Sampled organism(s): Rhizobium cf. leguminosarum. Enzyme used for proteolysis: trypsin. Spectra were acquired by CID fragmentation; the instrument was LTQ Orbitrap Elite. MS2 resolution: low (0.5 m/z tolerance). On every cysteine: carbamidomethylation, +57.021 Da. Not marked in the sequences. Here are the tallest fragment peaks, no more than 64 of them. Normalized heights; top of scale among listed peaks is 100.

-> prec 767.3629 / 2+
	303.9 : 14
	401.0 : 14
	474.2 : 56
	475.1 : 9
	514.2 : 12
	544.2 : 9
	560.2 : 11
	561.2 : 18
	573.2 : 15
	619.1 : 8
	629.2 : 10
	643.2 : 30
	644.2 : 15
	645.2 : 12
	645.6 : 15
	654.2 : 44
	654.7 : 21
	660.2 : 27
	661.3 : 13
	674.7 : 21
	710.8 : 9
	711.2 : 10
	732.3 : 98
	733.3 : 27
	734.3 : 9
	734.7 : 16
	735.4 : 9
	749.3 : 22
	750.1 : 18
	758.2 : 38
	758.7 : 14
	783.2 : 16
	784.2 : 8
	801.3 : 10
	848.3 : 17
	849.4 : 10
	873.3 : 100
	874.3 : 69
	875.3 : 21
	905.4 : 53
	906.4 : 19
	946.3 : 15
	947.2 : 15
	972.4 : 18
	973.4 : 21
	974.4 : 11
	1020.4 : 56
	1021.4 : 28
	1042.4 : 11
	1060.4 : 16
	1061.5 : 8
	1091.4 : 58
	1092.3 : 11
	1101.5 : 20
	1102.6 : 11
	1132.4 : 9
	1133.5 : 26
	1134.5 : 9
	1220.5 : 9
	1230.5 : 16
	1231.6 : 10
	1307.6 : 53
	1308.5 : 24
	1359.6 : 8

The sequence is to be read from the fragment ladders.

Converting the precursor at m/z 767.3629 (2+) to neutral mass gives 1532.711 Da.

y ions read from the C-terminal end; the starting point is water plus a proton (19.018):
y? 474.2: +455.2 = residues left unassigned
y? 573.2: +99.0 = V
y? 733.3: +160.1 = C(+57.02)
y? 848.3: +115.0 = D
y? 905.4: +57.1 = G
y? 1020.4: +115.0 = D
y? 1091.4: +71.0 = A
y? 1220.5: +129.1 = E
y? 1307.6: +87.1 = S
MH+ - last y ion: 226.1 = a gap, perhaps E + P, or L/I + L/I

The b series is read from the N-terminus and starts from a proton (1.007):
b? 514.2: +513.2 = residues left unassigned
b? 629.2: +115.0 = D
b? 801.3: +172.1 = a gap, perhaps A + T, or D + G
b? 1060.4: +259.1 = a gap, perhaps C(+57.02) + V, or K/Q + M
b? 1230.5: +170.1 = a gap, perhaps A + V, or G + L/I
b? 1359.6: +129.1 = E
Remaining mass between the last b ion and MH+ - H2O: 156.1 = R

These steps get as far as [226.1]SEADGDCV[170.1]ER, leaving the gaps open.

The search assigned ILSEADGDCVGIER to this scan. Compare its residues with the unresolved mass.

The gap of 226.1 is IL, calculated 226.168.
The gap of 170.1 is GI, calculated 170.106.
Its calculated mass is 1532.714 Da, and the precursor gives 1532.711.

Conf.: 99%
Annotation: 474.2 -> y4 | 573.2 -> y5 | 733.3 -> y6 | 848.3 -> y7 | 905.4 -> y8 | 1020.4 -> y9 | 1091.4 -> y10 | 1220.5 -> y11 | 1307.6 -> y12 | 654.2 -> y12++ | 710.8 -> y13++ | 514.2 -> b5 | 629.2 -> b6 | 801.3 -> b8 | 1060.4 -> b10 | 1230.5 -> b12 | 1359.6 -> b13 | 783.2 -> b8-H2O | 1042.4 -> b10-H2O | 758.2 -> precursor-H2O++ | 475.1 -> y4 13C | 734.3 -> y6 13C | 784.2 -> b8-H2O 13C | 849.4 -> y7 13C | 906.4 -> y8 13C | 1021.4 -> y9 13C | 1061.5 -> b10 13C | 1092.3 -> y10 13C | 1231.6 -> b12 13C | 1308.5 -> y12 13C